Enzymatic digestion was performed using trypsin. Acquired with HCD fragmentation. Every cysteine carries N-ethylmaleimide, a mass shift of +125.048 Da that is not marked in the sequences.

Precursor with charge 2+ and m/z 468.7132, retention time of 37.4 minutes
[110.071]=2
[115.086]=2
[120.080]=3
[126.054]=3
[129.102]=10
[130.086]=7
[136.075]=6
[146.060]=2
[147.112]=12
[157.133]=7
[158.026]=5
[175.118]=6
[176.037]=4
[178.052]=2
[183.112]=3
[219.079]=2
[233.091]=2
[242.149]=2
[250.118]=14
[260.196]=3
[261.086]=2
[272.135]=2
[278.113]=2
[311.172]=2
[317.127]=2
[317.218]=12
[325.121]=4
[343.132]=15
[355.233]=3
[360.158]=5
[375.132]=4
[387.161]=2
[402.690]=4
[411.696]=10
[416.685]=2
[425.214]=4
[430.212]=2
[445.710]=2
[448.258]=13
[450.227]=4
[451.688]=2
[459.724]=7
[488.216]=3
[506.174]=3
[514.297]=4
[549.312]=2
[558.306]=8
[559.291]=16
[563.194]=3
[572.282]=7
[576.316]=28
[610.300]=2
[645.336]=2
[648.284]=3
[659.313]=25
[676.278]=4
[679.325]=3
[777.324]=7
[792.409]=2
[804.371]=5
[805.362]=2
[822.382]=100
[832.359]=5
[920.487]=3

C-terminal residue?
That is arginine (R).

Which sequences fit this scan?
NYSFSYR - fairly confident

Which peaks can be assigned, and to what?
y6 = 822.38, y5 = 659.31, a2 = 250.12, y6++ = 411.70, y4 = 572.28, imm(Y) = 136.08, y1 = 175.12, y6-H2O = 804.37, y3 = 425.21, y6-H2O++ = 402.69, imm(F) = 120.08, b2 = 278.11, b2-NH3 = 261.09

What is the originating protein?
DNA topoisomerase (Rt10032_c09g4017, A0A511KI03, Rhodotorula toruloides), residues 40 to 46 (other genes whose proteins hold it: 3).

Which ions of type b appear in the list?
b2.

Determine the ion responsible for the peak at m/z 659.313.
Ion: y5. m/z: 659.313. Corresponds to the last 5 residues (SFSYR), charge 1+.